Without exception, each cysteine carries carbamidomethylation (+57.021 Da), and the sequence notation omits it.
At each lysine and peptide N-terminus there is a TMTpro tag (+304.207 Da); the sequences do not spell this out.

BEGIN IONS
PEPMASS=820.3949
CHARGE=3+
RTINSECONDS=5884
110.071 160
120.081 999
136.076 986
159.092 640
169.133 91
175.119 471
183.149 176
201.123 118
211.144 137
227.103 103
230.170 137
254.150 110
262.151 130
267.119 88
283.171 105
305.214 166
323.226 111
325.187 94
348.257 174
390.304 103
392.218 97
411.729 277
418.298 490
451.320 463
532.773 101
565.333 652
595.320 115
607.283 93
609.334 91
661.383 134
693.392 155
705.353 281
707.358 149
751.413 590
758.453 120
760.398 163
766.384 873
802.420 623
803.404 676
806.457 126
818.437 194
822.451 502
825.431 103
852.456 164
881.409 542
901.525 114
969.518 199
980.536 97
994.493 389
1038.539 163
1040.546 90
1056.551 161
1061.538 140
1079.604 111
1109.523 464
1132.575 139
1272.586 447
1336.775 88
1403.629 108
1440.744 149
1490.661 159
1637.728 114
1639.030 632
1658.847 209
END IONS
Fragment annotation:
175.119 → y1 +R
262.151 → y2 +S
595.320 → y5 +GYI
766.384 → y7 +GN
881.409 → y8 +D
994.493 → y9 +L
1109.523 → y10 +D
1272.586 → y11 +Y
1403.629 → y12 +M
1490.661 → y13 +S
1637.728 → y14 +F
418.298 → b1 +L
565.333 → b2 +M(+15.99)
751.413 → b3 +W
822.451 → b4 +A
969.518 → b5 +F
1056.551 → b6 +S
758.453 → b4-CH4SO
1038.539 → b6-H2O
390.304 → a1
201.123 → IS internal
120.081 → imm(F)
136.076 → imm(Y)
159.092 → imm(W)
305.214 → tag ion
Putative IDs:
- LM(+15.99)WAFSMYDLDGNGYISR, probability 99%
PTMs: oxidation on M2
Precursor error: +0.3 ppm
Explained intensity: 58%
Backbone bonds with an ion: 14 of 17
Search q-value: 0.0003

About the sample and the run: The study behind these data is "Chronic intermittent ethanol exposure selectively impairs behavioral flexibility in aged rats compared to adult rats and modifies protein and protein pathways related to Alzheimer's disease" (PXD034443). The biological source of the sample is Rattus norvegicus. Conditions of this sample: material: hippocampus; time: young adult (8 weeks old at start); tmt mix: ethanol gavage and water gavage rats; fraction: 20. For digestion, trypsin was used. Which instrument? Q Exactive HF.